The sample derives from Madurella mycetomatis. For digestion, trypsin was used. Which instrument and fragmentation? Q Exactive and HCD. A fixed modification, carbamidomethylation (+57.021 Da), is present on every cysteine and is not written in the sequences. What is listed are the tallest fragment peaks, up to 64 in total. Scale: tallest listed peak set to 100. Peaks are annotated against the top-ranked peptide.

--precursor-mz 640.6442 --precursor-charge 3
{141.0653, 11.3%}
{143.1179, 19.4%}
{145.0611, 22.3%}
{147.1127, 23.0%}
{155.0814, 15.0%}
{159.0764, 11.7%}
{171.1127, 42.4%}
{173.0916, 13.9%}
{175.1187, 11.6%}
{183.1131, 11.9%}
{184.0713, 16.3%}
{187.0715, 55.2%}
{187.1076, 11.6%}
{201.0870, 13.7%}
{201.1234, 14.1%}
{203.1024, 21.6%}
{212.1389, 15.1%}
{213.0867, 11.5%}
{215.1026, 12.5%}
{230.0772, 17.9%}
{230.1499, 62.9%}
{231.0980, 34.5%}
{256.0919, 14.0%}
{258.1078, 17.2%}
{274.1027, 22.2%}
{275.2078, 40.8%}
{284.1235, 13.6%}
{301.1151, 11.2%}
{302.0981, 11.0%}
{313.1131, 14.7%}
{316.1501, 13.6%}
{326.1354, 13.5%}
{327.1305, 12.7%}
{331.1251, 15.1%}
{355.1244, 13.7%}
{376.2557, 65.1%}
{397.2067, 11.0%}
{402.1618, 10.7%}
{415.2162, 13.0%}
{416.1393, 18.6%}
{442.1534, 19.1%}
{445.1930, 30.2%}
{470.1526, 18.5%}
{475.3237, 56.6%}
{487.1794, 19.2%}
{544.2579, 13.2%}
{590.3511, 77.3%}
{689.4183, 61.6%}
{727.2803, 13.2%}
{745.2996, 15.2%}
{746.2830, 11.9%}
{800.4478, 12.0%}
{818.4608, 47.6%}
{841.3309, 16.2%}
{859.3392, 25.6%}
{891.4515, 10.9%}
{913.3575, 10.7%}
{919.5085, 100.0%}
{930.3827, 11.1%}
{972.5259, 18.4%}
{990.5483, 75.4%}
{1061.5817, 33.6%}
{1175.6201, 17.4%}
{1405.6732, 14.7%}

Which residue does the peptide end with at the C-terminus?
That is lysine (K).

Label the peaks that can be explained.
y1 +K	147.11
y2 +K	275.21
y3 +T	376.26
y4 +V	475.32
y5 +D	590.35
y6 +V	689.42
y7 +E	818.46
y8 +T	919.51
y9 +A	990.55
y10 +A	1061.58
y11 +N	1175.62
y13 +DD	1405.67
b2 +IG	171.11
b8	745.30
b9 +N	859.34
b10 +A	930.38
y7-H2O	800.45
b9-H2O	841.33
b10-NH3	913.36
a2	143.12
a3	230.15
internal-GS	145.06
internal-AT-H2O	155.08
internal-GE-CO	159.08
internal-AT	173.09
internal-VT-H2O	183.11
internal-GE	187.07
internal-VD-CO	187.11
internal-EA	201.09
internal-VT	201.12
internal-TE-CO	203.10
internal-TE-H2O	213.09
internal-VD	215.10
internal-DN	230.08
internal-TE	231.10
internal-SGE-H2O	256.09
internal-GEA	258.11
internal-SGE	274.10
internal-DNA	301.12
internal-ADD	302.10
internal-DVT	316.15
internal-GSGE	331.13
internal-VDVT	415.22
internal-ADDN	416.14
internal-TEVD	445.19

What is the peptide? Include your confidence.
IGSGEADDNAATEVDVTKK, 99%

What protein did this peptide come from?
Large ribosomal subunit protein uL3 (MMYC01_200726, A0A175WGT8), residues 286 to 304.

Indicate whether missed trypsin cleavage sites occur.
The sequence shows 1: after K18.

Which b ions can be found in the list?
b2, b8, b9 and b10.